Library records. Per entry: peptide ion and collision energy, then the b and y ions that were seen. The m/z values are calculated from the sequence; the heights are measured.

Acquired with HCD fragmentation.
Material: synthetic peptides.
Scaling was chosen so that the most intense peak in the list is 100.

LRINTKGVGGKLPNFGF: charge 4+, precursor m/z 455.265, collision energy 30
166.086 = 100 y1
223.108 = 31 y2
270.192 = 5 b2
363.735 = 4 b6^2+
370.176 = 3 y3
392.245 = 10 b7^2+
413.263 = 5 b12^3+
441.780 = 13 b8^2+
445.614 = 8 b13^3+
470.290 = 2 b9^2+
483.628 = 31 b14^3+
497.319 = 9 b4
498.801 = 3 b10^2+
532.651 = 4 b15^3+
551.658 = 10 b16^3+
562.849 = 15 b11^2+
581.272 = 2 y5
598.367 = 15 b5
619.391 = 14 b12^2+
667.917 = 1 b13^2+
724.938 = 2 b14^2+
726.462 = 8 b6
783.484 = 3 b7
882.552 = 2 b8

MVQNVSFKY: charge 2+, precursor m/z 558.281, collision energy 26
182.081 = 17 y1
231.116 = 40 b2
310.176 = 20 y2
359.175 = 14 b3
443.227 = 17 y7^2+
457.245 = 8 y3
467.744 = 3 b8^2+
473.218 = 8 b4
492.761 = 8 y8^2+
544.277 = 36 y4
572.286 = 16 b5
643.345 = 10 y5
659.318 = 4 b6
757.388 = 34 y6
806.387 = 5 b7
885.446 = 100 y7
934.482 = 4 b8
984.515 = 22 y8

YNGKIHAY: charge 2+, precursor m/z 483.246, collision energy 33
182.081 = 92 y1
253.118 = 34 y2
278.114 = 32 b2
335.135 = 7 b3
344.692 = 7 y6^2+
357.190 = 9 b6^2+
390.177 = 99 y3
392.709 = 9 b7^2+
401.714 = 44 y7^2+
503.261 = 34 y4
576.314 = 10 b5
631.356 = 12 y5
688.378 = 100 y6
713.373 = 11 b6
784.410 = 7 b7
802.421 = 63 y7

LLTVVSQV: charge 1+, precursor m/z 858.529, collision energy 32
227.175 = 34 b2
246.145 = 12 y2
328.223 = 100 b3
333.177 = 17 y3
427.292 = 37 b4
432.245 = 9 y4
526.360 = 14 b5
613.392 = 5 b6

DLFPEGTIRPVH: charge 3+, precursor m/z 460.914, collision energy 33
156.077 = 49 y1
229.118 = 44 b2
255.145 = 1 y2
352.198 = 7 y3
376.187 = 2 b3
390.230 = 9 y7^2+
454.751 = 13 y8^2+
503.277 = 100 y9^2+
508.299 = 6 y4
576.812 = 14 y10^2+
621.383 = 6 y5
722.431 = 4 y6
779.452 = 33 y7
908.495 = 23 y8
1005.548 = 2 y9

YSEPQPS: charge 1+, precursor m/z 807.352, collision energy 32
203.103 = 100 y2
251.103 = 15 b2
380.145 = 15 b3
428.214 = 65 y4
477.198 = 11 b4
605.257 = 21 b5

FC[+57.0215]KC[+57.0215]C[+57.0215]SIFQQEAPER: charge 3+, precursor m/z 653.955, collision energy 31
175.119 = 21 y1
201.111 = 7 y3^2+
304.162 = 3 y2
308.106 = 18 b2
365.180 = 3 y6^2+
378.635 = 2 b5^2+
401.214 = 61 y3
422.151 = 14 b6^2+
429.209 = 4 y7^2+
436.201 = 5 b3
472.251 = 86 y4
478.693 = 6 b7^2+
502.743 = 5 y8^2+
552.227 = 3 b8^2+
596.232 = 8 b4
601.294 = 86 y5
616.256 = 4 b9^2+
680.286 = 4 b10^2+
729.353 = 100 y6
744.807 = 1 b11^2+
756.263 = 5 b5
826.880 = 8 y13^2+
843.295 = 17 b6
857.411 = 52 y7
906.895 = 3 y14^2+
956.379 = 25 b7
1004.480 = 42 y8
1103.447 = 8 b8
1117.564 = 2 y9
1204.596 = 2 y10
1231.506 = 3 b9
1364.626 = 1 y11
1524.657 = 1 y12

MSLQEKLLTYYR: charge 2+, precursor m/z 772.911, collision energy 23
175.119 = 27 y1
219.080 = 18 b2
332.164 = 6 b3
338.182 = 18 y2
460.222 = 42 b4
501.246 = 34 y3
589.265 = 39 b5
602.293 = 58 y4
607.332 = 39 y9^2+
663.874 = 85 y10^2+
707.390 = 56 y11^2+
715.377 = 79 y5
717.360 = 24 b6
828.461 = 100 y6
830.444 = 40 b7
943.528 = 47 b8
956.556 = 65 y7
1044.576 = 16 b9
1085.599 = 76 y8
1213.658 = 31 y9
1370.702 = 6 b11

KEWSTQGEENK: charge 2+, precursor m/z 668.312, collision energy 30
147.113 = 14 y1
258.145 = 14 b2
261.156 = 43 y2
390.198 = 14 y3
444.224 = 14 b3
576.262 = 29 y5
704.321 = 14 y6
805.369 = 36 y7
892.401 = 64 y8
946.427 = 21 b8
1075.469 = 29 b9
1078.480 = 100 y9
1189.512 = 21 b10
1207.523 = 64 y10

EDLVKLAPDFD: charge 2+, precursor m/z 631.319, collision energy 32
134.045 = 39 y1
245.077 = 93 b2
281.113 = 79 y2
358.161 = 72 b3
493.193 = 98 y4
564.230 = 37 y5
698.408 = 36 b6
769.445 = 100 b7
805.409 = 52 y7
904.477 = 62 y8
981.525 = 47 b9

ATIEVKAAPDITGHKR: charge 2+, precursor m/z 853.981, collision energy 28
175.119 = 21 y1
415.219 = 50 b4
514.287 = 24 b5
597.341 = 18 y11^2+
598.342 = 9 y5
646.875 = 26 y12^2+
711.426 = 35 y6
713.419 = 38 b7
784.456 = 32 b8
923.506 = 100 y8
994.543 = 62 y9
1065.580 = 91 y10
1193.675 = 56 y11
1292.743 = 12 y12
1532.843 = 12 b15

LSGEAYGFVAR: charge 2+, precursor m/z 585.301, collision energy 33
175.119 = 14 y1
201.123 = 39 b2
246.156 = 11 y2
258.145 = 6 b3
345.224 = 12 y3
356.692 = 3 y6^2+
387.187 = 9 b4
458.225 = 4 b5
492.293 = 13 y4
549.314 = 96 y5
621.288 = 1 b6
712.378 = 100 y6
783.415 = 95 y7
912.457 = 15 y8
969.479 = 98 y9
1056.511 = 68 y10

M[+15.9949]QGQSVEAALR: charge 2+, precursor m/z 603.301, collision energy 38
175.119 = 51 y1
276.101 = 49 b2
288.203 = 14 y2
333.123 = 22 b3
359.240 = 20 y3
430.277 = 65 y4
461.181 = 4 b4
559.320 = 78 y5
658.388 = 42 y6
745.420 = 79 y7
873.479 = 26 y8
930.500 = 100 y9
1058.559 = 9 y10